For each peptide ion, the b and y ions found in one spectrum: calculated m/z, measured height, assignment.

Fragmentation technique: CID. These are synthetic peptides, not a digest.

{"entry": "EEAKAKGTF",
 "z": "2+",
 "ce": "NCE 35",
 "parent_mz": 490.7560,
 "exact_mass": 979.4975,
 "peaks": [[851.462,7.0,"y(8)"],[815.426,19.0,"b(8)"],[722.420,100.0,"y(7)"],[714.378,4.0,"b(7)"],[657.357,11.0,"b(6)"],[651.382,26.0,"y(6)"],[529.262,5.0,"b(5)"],[523.287,80.0,"y(5)"],[458.225,22.0,"b(4)"],[452.250,25.0,"y(4)"],[426.235,35.0,"y(8)^2"],[408.217,40.0,"b(8)^2"],[361.713,90.0,"y(7)^2"],[357.693,10.0,"b(7)^2"],[330.130,6.0,"b(3)"],[329.182,3.0,"b(6)^2"],[326.195,8.0,"y(6)^2"],[324.155,15.0,"y(3)"],[267.134,9.0,"y(2)"],[262.147,1.0,"y(5)^2"],[259.092,17.0,"b(2)"],[166.086,23.0,"y(1)"]]}

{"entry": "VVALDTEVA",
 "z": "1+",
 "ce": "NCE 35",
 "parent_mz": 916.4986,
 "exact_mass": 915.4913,
 "peaks": [[827.451,100.0,"b(8)"],[728.383,52.0,"b(7)"],[718.362,3.0,"y(7)"],[647.325,2.0,"y(6)"],[599.340,5.0,"b(6)"],[498.292,4.0,"b(5)"]]}

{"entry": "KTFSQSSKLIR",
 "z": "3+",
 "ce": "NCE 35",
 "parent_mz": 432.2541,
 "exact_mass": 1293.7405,
 "peaks": [[918.537,2.0,"y(8)"],[703.446,3.0,"y(6)"],[616.414,3.0,"y(5)"],[583.830,100.0,"y(10)^2"],[560.822,1.0,"b(10)^2"],[533.306,43.0,"y(9)^2"],[529.382,4.0,"y(4)"],[504.280,2.0,"b(9)^2"],[459.772,10.0,"y(8)^2"],[416.256,5.0,"y(7)^2"],[401.287,13.0,"y(3)"],[383.690,2.0,"b(7)^2"],[377.218,1.0,"b(3)"],[352.227,3.0,"y(6)^2"],[308.711,2.0,"y(5)^2"],[288.203,4.0,"y(2)"],[265.195,1.0,"y(4)^2"],[201.147,1.0,"y(3)^2"],[175.119,4.0,"y(1)"]]}

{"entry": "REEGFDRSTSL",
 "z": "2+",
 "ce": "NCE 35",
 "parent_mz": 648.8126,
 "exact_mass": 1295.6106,
 "peaks": [[1140.517,9.1,"y(10)"],[1011.474,11.4,"y(9)"],[882.432,34.1,"y(8)"],[734.310,100.0,"b(6)"],[678.342,2.3,"y(6)"],[619.283,15.9,"b(5)"],[583.265,18.2,"b(10)^2"],[570.762,4.5,"y(10)^2"],[563.315,88.6,"y(5)"],[539.749,4.5,"b(9)^2"],[489.225,4.5,"b(8)^2"],[472.215,6.8,"b(4)"],[445.709,22.7,"b(7)^2"],[415.194,25.0,"b(3)"],[286.151,11.4,"b(2)"],[219.134,4.5,"y(2)"]]}

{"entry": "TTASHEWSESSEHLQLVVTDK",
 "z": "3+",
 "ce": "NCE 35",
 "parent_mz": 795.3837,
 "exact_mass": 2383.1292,
 "peaks": [[1355.717,8.0,"y(12)"],[1332.534,2.0,"b(12)"],[1203.491,1.0,"b(11)"],[1119.519,6.0,"b(20)^2"],[1091.524,11.0,"y(19)^2"],[1062.006,3.0,"b(19)^2"],[1056.006,7.0,"y(18)^2"],[1052.610,5.0,"y(9)"],[1029.427,5.0,"b(9)"],[1012.490,13.0,"y(17)^2"],[1011.482,5.0,"b(18)^2"],[961.948,12.0,"b(17)^2"],[943.960,27.0,"y(16)^2"],[915.551,10.0,"y(8)"],[912.413,13.0,"b(16)^2"],[900.385,1.0,"b(8)"],[879.439,15.0,"y(15)^2"],[855.871,11.0,"b(15)^2"],[813.353,2.0,"b(7)"],[802.467,4.0,"y(7)"],[786.399,100.0,"y(14)^2"],[742.883,4.0,"y(13)^2"],[735.300,9.0,"b(13)^2"],[678.362,16.0,"y(12)^2"],[674.408,9.0,"y(6)"],[666.771,1.0,"b(12)^2"],[634.846,3.0,"y(11)^2"],[627.273,4.0,"b(6)"],[591.330,3.0,"y(10)^2"],[561.324,3.0,"y(5)"],[526.809,5.0,"y(9)^2"],[498.231,1.0,"b(5)"],[462.256,6.0,"y(4)"],[363.187,5.0,"y(3)"]]}